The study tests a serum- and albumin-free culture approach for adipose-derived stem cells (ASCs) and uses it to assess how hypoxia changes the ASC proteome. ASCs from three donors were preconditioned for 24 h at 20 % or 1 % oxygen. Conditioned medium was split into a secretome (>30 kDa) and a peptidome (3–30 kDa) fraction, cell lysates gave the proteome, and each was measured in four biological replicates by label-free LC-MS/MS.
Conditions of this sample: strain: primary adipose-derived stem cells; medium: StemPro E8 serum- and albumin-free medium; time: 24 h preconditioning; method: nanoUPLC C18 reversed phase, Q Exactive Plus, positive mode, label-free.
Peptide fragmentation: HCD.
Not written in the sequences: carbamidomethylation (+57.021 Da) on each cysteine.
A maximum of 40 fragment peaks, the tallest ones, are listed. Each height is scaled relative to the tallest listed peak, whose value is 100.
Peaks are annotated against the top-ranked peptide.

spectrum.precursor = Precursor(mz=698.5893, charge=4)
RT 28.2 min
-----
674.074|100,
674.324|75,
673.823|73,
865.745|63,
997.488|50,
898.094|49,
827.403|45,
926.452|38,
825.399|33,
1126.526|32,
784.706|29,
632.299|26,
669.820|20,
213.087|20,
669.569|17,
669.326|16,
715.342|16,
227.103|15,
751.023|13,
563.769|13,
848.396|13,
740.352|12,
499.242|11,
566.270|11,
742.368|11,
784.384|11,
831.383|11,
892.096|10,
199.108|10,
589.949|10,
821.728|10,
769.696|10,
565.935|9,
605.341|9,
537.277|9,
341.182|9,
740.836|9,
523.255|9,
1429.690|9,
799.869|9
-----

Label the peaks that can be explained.
537.277: y4 | 825.399: y6 | 926.452: y7 | 997.488: y8 | 1126.526: y9 | 563.769: y9²⁺ | 632.299: y10²⁺ | 751.023: y18³⁺ | 784.706: y19³⁺ | 827.403: y20³⁺ | 865.745: y21³⁺ | 898.094: y22³⁺ | 673.823: y22⁴⁺ | 213.087: int. PD | 341.182: int. PDK | 674.074: y22⁴⁺ M+1 | 674.324: y22⁴⁺ M+2

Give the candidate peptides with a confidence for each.
VPDKTVRWCAVSEHEATKCQSFR - almost certain